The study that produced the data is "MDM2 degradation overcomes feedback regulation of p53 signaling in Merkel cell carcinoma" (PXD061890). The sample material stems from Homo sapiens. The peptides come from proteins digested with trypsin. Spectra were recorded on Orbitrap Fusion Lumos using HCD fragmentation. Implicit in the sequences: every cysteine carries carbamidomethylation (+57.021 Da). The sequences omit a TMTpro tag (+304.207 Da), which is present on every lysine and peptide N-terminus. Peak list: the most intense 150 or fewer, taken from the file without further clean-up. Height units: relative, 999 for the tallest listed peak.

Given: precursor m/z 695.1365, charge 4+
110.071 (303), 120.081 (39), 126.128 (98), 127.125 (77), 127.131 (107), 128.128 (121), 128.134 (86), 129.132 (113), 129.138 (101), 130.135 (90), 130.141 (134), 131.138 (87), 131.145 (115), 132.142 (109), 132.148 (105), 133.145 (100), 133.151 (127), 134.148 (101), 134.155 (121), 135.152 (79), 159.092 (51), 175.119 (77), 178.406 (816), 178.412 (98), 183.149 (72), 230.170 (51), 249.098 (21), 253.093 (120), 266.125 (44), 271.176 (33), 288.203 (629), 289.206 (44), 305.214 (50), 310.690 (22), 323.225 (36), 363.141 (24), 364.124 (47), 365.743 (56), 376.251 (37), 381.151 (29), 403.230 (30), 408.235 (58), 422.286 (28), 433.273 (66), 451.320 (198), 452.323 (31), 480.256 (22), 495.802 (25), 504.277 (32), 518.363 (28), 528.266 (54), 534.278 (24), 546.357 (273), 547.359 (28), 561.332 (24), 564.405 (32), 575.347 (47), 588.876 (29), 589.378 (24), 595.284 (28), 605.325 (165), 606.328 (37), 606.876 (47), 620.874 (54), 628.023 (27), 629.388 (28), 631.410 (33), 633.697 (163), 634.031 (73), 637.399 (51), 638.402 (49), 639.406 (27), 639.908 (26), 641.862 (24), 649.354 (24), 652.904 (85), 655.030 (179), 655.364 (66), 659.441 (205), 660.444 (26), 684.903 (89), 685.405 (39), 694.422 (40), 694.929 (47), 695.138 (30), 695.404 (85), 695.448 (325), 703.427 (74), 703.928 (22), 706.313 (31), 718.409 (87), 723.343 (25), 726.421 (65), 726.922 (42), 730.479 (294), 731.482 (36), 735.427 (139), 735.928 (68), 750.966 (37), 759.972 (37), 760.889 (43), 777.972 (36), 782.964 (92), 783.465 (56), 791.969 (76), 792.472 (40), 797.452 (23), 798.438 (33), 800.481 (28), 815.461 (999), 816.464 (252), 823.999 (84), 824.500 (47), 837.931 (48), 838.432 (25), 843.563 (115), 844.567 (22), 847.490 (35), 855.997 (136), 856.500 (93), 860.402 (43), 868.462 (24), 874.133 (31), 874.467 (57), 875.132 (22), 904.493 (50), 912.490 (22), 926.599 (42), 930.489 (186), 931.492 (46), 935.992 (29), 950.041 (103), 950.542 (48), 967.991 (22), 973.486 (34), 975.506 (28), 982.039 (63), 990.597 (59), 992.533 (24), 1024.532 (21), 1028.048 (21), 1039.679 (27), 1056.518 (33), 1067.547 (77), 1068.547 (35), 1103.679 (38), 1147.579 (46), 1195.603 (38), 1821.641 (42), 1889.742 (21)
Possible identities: {"AGLLALM[Oxidation]LHQTIQHDPLTTDLR": 0.99}
PTMs: oxidation on M7 | Chemical formula: C116[13C]7H206N32[15N]2O36S | Monoisotopic mass: 2776.5230 Da | Backbone bonds with an ion: 21 of 21 | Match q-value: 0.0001 | Source protein: CXXC-type zinc finger protein 1 (CXXC1, Q9P0U4) | Organism: Homo sapiens | Measured neutral mass: 2776.517 Da
Fragment ions: [(175.119, "y1"), (288.203, "y2"), (403.230, "y3"), (504.277, "y4"), (605.325, "y5"), (718.409, "y6"), (815.461, "y7"), (408.235, "y7^2+"), (930.489, "y8"), (1067.547, "y9"), (534.278, "y9^2+"), (1195.603, "y10"), (837.931, "y14^2+"), (967.991, "y16^2+"), (1024.532, "y17^2+"), (376.251, "b1"), (433.273, "b2"), (546.357, "b3"), (659.441, "b4"), (730.479, "b5"), (843.563, "b6"), (990.597, "b7"), (1103.679, "b8"), (620.874, "b9^2+"), (684.903, "b10^2+"), (735.427, "b11^2+"), (791.969, "b12^2+"), (855.997, "b13^2+"), (982.039, "b15^2+"), (655.030, "b15^3+"), (271.176, "y2-NH3"), (797.452, "y7-H2O"), (798.438, "y7-NH3"), (760.889, "y13-NH3^2+"), (935.992, "y16-CH4SO^2+"), (992.533, "y17-CH4SO^2+"), (926.599, "b7-CH4SO"), (1039.679, "b8-CH4SO"), (726.421, "b11-H2O^2+"), (782.964, "b12-H2O^2+"), (847.490, "b13-NH3^2+"), (518.363, "a3"), (695.138, "p^4+"), (253.093, "internal HD"), (266.125, "internal HQ"), (381.151, "internal QHD"), (480.256, "internal LHQT"), (528.266, "internal PLTTD"), (110.071, "immonium H"), (305.214, "cleaved tag"), (126.128, "reporter ion"), (127.125, "reporter ion"), (127.131, "reporter ion"), (128.128, "reporter ion"), (128.134, "reporter ion"), (129.132, "reporter ion"), (129.138, "reporter ion"), (130.135, "reporter ion"), (130.141, "reporter ion"), (131.138, "reporter ion"), (131.145, "reporter ion"), (132.142, "reporter ion"), (132.148, "reporter ion"), (133.145, "reporter ion"), (133.151, "reporter ion"), (134.148, "reporter ion"), (134.155, "reporter ion"), (135.152, "reporter ion"), (289.206, "y2 M+1"), (547.359, "b3 M+1"), (606.328, "y5 M+1"), (655.364, "b15^3+ M+1"), (660.444, "b4 M+1"), (685.405, "b10^2+ M+1"), (726.922, "b11-H2O^2+ M+1"), (731.482, "b5 M+1"), (735.928, "b11^2+ M+1"), (783.465, "b12-H2O^2+ M+1"), (792.472, "b12^2+ M+1"), (816.464, "y7 M+1"), (838.432, "y14^2+ M+1"), (844.567, "b6 M+1"), (856.500, "b13^2+ M+1"), (931.492, "y8 M+1"), (1068.547, "y9 M+1")]